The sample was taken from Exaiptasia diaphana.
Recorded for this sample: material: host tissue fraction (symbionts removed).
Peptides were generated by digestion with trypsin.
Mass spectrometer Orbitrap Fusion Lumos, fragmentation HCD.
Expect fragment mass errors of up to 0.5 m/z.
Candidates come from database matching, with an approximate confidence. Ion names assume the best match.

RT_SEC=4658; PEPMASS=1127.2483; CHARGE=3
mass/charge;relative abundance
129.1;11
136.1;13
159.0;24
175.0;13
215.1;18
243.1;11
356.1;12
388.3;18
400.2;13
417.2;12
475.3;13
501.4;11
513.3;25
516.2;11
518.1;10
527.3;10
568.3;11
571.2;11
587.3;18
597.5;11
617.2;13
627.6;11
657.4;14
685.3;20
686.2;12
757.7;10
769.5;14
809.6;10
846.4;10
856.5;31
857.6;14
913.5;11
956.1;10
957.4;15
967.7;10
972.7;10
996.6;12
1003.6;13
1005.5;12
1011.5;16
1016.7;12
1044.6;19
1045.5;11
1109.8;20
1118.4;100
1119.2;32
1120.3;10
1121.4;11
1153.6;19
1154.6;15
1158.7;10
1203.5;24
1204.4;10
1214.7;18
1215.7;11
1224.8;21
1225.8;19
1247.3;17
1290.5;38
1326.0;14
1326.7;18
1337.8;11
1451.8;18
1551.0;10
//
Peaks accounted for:
m/z 175.0: y1
m/z 513.3: y4
m/z 967.7: y8
m/z 1153.6: y10
m/z 1224.8: y11
m/z 1337.8: y12
m/z 1451.8: y13
m/z 1551.0: y14
m/z 617.2: y17^3
m/z 1005.5: y18^2
m/z 1118.4: y20^2
m/z 1203.5: y22^2
m/z 1290.5: y24^2
m/z 1326.0: y25^2
m/z 215.1: b2
m/z 516.2: b4
m/z 957.4: b9-H2O
m/z 956.1: b18-H2O^2
m/z 1121.4: prec-H2O^3
m/z 159.0: imm W
m/z 1154.6: y10 iso1
m/z 1225.8: y11 iso1
Peptide call: ITWDDVASSGLPEC(+57.02)QAVVNLAGENILNPLKR (near certain, 99%)
PTMs: carbamidomethylation on C14; Calculated monoisotopic mass: 3378.7242 Da; Matched intensity: 44%; Cleavages seen: 16 of 30; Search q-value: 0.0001; Protein match: Epimerase family protein SDR39U1 (A0A913XZ81); Position in protein: 83-113; Observed mass: 3378.723 Da; Stretches of unproven order: I1-T2, W3-D4, D5-V6, G10-L11, P12-E13, Q15-V17, G22-E23, N24-N27, P28-K30